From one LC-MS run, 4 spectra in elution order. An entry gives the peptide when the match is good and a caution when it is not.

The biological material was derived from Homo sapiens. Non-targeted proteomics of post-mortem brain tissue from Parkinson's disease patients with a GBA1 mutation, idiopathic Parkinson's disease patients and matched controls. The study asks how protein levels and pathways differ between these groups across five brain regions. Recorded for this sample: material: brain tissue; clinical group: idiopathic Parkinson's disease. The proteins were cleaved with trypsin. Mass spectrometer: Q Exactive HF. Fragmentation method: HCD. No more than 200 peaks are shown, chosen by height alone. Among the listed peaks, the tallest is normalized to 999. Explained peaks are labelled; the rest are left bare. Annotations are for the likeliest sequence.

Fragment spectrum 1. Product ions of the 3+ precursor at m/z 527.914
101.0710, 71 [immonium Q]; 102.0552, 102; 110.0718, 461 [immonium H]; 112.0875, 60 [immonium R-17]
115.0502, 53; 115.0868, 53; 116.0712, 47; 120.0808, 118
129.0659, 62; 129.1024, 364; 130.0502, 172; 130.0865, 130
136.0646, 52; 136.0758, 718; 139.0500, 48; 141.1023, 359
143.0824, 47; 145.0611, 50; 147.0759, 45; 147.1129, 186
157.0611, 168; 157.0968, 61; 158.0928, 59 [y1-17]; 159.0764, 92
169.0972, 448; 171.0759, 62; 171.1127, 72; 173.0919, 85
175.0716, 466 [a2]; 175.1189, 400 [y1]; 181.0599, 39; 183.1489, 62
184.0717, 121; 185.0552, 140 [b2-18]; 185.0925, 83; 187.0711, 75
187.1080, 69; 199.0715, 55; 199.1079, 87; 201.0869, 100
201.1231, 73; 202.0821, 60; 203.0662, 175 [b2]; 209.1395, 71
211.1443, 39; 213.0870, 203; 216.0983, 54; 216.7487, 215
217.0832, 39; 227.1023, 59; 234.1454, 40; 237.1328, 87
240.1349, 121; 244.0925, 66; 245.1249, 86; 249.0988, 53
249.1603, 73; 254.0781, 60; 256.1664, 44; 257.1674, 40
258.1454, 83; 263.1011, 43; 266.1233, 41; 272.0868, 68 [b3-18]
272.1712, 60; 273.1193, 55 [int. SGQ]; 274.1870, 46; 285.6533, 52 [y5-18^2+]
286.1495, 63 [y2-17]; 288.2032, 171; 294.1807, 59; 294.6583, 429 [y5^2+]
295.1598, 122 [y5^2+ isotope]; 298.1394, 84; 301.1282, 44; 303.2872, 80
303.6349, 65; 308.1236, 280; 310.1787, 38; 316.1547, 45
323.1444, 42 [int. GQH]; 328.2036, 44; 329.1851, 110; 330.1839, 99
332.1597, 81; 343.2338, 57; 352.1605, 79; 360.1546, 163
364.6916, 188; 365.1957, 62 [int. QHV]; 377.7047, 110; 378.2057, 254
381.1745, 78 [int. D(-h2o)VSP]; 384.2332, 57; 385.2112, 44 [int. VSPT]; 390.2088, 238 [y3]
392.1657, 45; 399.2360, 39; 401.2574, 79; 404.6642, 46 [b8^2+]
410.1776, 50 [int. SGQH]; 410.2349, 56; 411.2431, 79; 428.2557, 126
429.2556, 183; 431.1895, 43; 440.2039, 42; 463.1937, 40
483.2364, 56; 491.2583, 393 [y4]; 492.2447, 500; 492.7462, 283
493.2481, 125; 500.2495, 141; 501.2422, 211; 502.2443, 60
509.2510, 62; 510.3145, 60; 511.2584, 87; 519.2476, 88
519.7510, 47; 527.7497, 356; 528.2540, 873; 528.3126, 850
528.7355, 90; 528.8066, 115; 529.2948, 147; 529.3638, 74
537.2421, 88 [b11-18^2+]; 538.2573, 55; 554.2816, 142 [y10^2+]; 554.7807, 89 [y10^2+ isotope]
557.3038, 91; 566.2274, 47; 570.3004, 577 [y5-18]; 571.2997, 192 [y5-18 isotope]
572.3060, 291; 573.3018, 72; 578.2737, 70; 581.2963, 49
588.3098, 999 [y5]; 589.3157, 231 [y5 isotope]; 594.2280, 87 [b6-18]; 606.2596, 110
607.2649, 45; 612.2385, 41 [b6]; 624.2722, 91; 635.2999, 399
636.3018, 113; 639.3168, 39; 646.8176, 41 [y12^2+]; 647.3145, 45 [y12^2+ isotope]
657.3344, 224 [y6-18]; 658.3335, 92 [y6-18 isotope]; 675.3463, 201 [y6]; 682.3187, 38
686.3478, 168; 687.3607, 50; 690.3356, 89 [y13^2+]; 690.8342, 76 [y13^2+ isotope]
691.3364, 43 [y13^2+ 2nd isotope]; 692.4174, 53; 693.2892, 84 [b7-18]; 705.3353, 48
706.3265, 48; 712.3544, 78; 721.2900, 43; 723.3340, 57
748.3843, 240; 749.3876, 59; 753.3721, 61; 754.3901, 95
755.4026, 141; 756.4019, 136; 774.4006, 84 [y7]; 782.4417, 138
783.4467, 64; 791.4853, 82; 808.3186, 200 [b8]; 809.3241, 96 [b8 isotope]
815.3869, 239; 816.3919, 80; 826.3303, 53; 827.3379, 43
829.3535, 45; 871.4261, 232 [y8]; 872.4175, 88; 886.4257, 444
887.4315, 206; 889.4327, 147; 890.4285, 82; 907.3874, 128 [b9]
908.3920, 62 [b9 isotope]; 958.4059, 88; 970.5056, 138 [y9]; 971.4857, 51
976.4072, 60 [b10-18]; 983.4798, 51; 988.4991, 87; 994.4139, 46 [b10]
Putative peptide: DSSGQHVD(-h2o)VSPTSQR (confidence 0.55); or DSS(-h2o)GQHVDVSPTSQR (confidence 0.20)
The fragments leave the site open.

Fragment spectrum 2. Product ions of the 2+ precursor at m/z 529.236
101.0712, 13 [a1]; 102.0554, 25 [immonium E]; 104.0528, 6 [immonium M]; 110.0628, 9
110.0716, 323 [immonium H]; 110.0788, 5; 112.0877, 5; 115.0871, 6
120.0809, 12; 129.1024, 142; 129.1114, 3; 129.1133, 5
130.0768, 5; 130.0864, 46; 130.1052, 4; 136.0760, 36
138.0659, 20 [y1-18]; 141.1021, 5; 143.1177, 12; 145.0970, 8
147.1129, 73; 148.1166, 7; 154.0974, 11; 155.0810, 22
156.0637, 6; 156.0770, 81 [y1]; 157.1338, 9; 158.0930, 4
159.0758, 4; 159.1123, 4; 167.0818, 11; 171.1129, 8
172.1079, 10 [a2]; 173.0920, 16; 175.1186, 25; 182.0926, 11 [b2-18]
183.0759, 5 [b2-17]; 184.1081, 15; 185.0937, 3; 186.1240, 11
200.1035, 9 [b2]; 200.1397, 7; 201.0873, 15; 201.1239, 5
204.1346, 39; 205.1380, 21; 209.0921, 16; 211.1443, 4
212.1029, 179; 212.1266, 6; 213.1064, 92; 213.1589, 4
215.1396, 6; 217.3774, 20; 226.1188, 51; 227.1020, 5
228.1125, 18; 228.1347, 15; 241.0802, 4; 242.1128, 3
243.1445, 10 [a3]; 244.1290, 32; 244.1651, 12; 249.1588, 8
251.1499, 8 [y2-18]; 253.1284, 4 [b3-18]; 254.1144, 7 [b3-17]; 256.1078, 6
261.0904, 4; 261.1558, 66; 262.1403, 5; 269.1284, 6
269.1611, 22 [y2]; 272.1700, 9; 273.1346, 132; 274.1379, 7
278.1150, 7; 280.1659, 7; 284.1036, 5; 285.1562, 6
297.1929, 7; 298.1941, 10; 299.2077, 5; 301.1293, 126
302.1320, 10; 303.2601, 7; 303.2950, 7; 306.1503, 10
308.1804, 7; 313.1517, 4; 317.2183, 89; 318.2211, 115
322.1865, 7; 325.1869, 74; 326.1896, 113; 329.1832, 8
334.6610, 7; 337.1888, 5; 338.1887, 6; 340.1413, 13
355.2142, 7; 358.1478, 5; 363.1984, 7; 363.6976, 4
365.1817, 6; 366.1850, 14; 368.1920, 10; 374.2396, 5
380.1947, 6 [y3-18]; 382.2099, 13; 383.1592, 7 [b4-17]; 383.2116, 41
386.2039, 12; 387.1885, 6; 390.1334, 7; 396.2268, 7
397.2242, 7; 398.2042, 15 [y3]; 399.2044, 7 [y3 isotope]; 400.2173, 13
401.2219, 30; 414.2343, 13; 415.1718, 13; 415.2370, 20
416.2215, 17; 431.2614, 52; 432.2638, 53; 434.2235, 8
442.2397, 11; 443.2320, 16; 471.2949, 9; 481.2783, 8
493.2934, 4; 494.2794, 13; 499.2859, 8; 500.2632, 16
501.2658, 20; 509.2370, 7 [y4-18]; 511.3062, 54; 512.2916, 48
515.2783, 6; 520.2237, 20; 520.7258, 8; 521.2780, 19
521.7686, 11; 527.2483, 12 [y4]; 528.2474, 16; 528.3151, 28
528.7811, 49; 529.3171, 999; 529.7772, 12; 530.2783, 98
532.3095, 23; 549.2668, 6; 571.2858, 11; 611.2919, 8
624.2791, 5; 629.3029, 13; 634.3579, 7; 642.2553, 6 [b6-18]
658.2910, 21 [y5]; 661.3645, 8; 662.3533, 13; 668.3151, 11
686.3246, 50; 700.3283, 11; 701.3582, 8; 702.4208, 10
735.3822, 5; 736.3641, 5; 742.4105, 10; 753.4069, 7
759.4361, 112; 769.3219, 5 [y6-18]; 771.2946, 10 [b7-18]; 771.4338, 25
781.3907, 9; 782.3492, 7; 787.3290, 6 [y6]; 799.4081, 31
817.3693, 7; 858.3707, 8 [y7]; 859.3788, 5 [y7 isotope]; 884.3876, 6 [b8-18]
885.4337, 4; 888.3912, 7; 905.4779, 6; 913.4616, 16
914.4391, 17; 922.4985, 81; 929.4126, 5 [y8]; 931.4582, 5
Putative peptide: QAAEMEELH (confidence 0.75)

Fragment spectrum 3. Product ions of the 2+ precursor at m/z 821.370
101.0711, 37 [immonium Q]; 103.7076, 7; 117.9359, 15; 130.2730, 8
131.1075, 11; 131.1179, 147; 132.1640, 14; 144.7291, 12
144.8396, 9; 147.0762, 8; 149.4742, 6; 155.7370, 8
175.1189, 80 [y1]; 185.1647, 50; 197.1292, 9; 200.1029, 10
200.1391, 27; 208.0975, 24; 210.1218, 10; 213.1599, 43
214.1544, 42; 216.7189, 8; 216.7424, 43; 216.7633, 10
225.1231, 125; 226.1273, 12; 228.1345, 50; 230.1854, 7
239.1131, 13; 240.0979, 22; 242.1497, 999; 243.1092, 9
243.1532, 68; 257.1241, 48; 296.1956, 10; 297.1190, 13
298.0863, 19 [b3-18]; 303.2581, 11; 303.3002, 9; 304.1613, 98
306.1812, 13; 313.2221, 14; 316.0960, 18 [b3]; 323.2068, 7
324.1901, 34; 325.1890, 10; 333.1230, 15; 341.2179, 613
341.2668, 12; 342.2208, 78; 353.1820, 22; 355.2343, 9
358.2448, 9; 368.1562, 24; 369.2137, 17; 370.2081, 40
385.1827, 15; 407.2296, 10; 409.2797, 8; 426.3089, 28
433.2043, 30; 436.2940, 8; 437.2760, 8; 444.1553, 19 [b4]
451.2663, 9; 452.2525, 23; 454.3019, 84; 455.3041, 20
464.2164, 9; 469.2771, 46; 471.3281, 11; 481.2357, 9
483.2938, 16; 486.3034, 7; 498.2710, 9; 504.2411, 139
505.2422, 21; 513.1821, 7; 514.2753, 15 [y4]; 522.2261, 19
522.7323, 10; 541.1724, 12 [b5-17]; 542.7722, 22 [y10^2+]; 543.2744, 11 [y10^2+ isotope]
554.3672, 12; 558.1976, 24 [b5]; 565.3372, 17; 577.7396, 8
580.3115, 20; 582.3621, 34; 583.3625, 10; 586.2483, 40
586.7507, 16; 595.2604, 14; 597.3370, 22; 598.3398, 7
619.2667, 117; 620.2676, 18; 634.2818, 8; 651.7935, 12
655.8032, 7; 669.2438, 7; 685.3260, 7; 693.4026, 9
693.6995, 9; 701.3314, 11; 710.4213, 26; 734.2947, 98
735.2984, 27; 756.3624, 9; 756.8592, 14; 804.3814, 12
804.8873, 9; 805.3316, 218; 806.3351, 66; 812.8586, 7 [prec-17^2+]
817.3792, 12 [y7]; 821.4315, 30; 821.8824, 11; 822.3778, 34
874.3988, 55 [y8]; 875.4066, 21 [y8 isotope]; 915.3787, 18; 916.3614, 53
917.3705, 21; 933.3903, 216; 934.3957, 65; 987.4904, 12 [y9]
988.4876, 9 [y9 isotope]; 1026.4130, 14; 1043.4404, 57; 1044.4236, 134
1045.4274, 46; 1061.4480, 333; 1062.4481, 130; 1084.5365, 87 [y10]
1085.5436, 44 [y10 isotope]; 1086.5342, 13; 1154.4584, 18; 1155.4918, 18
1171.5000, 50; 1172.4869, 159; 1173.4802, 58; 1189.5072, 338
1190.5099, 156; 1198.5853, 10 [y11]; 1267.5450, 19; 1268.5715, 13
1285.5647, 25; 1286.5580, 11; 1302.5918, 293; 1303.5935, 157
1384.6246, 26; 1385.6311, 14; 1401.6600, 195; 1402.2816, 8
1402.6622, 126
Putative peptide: C(pyrocam)TAQNPLGSTDTHTR (confidence 0.40)

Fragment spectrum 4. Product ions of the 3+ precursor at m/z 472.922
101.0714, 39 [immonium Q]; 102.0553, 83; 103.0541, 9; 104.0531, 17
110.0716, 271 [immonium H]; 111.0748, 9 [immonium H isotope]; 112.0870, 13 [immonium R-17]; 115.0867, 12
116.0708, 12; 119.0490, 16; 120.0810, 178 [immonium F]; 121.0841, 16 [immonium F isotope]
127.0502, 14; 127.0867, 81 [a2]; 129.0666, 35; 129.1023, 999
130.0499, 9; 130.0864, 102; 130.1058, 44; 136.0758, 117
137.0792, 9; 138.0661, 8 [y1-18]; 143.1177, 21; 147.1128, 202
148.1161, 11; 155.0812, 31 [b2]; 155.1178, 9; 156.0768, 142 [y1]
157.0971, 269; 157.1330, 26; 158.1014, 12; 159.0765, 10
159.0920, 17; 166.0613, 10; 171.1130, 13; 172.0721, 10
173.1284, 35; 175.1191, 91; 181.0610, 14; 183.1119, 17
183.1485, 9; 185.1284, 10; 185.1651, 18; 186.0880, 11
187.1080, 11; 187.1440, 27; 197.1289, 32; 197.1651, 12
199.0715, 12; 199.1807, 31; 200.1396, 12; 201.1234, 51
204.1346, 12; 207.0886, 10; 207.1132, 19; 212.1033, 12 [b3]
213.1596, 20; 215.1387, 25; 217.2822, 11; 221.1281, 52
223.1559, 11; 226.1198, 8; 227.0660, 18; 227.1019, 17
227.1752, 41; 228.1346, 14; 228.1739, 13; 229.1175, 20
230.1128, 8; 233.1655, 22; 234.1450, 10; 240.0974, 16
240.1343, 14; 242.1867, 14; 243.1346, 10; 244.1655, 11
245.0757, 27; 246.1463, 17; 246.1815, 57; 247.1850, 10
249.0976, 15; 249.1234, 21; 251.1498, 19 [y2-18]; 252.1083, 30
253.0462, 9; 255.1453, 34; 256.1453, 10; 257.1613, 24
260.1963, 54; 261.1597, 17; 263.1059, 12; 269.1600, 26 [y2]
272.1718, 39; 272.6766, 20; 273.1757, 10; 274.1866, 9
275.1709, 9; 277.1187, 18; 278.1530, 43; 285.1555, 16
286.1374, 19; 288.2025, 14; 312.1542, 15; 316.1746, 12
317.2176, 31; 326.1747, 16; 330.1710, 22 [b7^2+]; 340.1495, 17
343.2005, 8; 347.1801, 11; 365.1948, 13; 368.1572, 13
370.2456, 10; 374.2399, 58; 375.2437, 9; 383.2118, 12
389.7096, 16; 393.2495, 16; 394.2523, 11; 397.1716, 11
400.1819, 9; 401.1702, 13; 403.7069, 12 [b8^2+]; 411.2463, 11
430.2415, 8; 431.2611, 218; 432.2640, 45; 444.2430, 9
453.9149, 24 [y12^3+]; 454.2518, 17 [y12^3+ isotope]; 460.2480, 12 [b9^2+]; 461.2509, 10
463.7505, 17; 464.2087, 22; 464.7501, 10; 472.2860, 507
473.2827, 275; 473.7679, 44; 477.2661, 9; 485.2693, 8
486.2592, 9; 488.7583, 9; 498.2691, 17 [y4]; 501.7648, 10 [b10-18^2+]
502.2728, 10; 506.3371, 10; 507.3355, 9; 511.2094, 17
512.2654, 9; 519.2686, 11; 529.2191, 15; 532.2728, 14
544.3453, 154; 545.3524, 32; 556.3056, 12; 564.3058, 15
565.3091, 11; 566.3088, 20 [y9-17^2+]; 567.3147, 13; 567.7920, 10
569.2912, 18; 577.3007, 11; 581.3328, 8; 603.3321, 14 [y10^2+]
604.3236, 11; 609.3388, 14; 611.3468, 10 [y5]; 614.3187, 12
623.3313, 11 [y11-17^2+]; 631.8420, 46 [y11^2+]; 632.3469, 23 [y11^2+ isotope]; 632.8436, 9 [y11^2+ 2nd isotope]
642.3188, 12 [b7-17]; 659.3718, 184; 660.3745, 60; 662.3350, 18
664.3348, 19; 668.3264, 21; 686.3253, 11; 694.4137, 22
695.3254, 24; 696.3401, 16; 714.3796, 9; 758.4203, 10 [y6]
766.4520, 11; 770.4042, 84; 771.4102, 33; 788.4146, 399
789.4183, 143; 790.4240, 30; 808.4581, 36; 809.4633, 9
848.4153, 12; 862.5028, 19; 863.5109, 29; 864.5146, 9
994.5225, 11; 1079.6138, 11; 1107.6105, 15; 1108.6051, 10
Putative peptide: GPGGRPHFLTQLH (confidence 0.65)